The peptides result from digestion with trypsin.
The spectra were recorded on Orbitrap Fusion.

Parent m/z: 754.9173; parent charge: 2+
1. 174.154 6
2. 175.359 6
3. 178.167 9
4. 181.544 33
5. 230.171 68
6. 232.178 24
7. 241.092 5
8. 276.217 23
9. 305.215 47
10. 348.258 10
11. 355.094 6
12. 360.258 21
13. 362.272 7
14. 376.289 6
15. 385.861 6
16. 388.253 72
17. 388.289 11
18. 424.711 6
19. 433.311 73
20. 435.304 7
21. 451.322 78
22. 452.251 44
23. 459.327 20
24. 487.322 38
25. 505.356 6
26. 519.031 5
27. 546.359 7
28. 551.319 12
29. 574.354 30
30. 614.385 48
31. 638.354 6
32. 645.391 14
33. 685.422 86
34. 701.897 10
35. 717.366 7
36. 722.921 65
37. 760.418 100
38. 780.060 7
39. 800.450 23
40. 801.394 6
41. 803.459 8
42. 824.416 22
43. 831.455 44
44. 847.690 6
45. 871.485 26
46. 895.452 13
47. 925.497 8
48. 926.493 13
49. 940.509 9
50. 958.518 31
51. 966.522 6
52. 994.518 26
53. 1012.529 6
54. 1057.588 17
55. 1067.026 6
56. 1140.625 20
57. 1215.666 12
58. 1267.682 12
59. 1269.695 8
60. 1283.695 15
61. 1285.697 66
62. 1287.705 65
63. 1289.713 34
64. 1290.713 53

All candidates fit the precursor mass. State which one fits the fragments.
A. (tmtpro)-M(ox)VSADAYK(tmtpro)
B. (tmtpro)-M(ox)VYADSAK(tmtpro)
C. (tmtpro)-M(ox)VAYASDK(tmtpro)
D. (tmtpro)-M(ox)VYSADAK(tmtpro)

Selected: A, (tmtpro)-M(ox)VSADAYK(tmtpro).

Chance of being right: 0.99
Annotation:
305.215	intact tag
433.311	y1-18
451.322	y1
452.251	b1
487.322	b2-64
551.319	b2
574.354	b3-64
614.385	y2
638.354	b3
645.391	b4-64
685.422	y3
722.921	prec-64^2
760.418	b5-64
800.450	y4
824.416	b5
831.455	b6-64
871.485	y5
895.452	b6
940.509	y6-18
958.518	y6
994.518	b7-64
1057.588	y7